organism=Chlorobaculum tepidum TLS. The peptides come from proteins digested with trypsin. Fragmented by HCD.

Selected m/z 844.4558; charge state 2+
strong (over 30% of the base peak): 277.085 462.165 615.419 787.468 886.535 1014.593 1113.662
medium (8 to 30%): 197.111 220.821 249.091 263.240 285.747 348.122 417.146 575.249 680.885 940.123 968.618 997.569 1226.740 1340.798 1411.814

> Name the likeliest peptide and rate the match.
1. M[+15.9949]EANIVQVGDLLTIR (high)

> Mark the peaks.
249.091 a2
277.085 b2
348.122 b3
462.165 b4
575.249 b5
615.419 y5
787.468 y7
886.535 y8
997.569 y9-NH3
1014.593 y9
1113.662 y10
1226.740 y11
1340.798 y12
1411.814 y13

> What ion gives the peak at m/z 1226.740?
At m/z 1226.740 the ion is y11, which denotes the last 11 residues (IVQVGDLLTIR), charge 1+.